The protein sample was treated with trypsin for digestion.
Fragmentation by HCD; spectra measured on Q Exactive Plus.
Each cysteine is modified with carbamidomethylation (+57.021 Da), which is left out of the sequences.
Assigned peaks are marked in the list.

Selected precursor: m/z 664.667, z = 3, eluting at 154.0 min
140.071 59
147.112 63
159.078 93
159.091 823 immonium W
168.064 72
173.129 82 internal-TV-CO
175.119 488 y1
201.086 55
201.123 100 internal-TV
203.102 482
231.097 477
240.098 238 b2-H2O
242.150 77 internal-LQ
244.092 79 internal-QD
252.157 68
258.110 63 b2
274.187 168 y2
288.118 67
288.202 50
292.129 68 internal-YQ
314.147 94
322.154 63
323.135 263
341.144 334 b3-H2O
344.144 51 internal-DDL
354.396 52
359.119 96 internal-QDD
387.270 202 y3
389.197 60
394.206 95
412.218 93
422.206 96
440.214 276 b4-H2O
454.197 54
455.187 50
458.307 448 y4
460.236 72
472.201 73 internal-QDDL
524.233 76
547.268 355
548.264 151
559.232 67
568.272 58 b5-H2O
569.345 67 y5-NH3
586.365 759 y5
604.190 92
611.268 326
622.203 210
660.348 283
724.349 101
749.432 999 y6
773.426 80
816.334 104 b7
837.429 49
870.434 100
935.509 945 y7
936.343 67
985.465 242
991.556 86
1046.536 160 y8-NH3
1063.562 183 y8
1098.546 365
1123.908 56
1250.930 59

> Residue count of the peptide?
Number of residues: 16.

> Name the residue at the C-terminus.
R, arginine.

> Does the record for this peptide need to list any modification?
No.

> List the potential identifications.
EQTVQDDLQWYQALVR, very high
Further peaks fit a co-eluting peptide: M(ox)EDTEPFSAELLSAM(ox)MR/3 at m/z 663.96, with y4 524.233, b5 622.203, y6 724.349, y7 837.429